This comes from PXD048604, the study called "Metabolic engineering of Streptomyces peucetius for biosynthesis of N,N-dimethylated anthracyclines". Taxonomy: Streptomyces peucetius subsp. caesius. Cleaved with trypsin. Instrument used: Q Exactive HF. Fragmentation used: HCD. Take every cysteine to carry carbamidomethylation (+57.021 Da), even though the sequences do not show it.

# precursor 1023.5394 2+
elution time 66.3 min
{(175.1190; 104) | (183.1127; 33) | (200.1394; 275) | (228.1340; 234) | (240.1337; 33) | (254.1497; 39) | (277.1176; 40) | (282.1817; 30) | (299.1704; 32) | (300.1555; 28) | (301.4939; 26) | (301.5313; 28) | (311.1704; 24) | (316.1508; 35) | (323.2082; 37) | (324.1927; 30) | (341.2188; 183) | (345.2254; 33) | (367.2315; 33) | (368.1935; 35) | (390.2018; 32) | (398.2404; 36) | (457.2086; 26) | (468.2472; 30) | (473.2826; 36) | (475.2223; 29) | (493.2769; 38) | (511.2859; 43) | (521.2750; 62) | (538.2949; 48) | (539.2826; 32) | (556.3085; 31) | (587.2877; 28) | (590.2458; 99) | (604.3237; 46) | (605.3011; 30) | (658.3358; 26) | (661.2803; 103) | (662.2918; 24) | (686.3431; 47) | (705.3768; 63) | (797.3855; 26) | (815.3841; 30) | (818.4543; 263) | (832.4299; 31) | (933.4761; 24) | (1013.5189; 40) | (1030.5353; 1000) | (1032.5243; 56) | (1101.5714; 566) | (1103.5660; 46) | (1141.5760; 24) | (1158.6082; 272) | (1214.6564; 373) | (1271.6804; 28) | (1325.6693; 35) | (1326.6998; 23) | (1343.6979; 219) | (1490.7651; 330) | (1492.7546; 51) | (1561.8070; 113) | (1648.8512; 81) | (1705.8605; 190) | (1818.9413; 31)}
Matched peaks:
175.1190 → y1
345.2254 → y3
473.2826 → y4
604.3237 → y5
705.3768 → y6
818.4543 → y7
933.4761 → y8
1030.5353 → y9
1101.5714 → y10
1214.6564 → y11
1343.6979 → y12
1490.7651 → y13
1561.8070 → y14
1648.8512 → y15
1705.8605 → y16
1818.9413 → y17
228.1340 → b2
341.2188 → b3
398.2404 → b4
556.3085 → b6
323.2082 → b3-H2O
324.1927 → b3-NH3
468.2472 → b5-NH3
538.2949 → b6-H2O
539.2826 → b6-NH3
200.1394 → a2
277.1176 → internal-FE
282.1817 → internal-LAP
299.1704 → internal-QAV
390.2018 → internal-FEL
Peptide call: NLLGSAFELAPDLTMQAVR
Match probability: 99%
Lower-ranked matches: none
Theoretical neutral mass: 2045.0616 Da
Mass error: +1.3 ppm
Intensity explained: 75%
Cleavages seen: 16 of 18
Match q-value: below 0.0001
Measured neutral mass: 2045.064 Da
Residues whose order the peaks leave open: N1-L2, A17-V18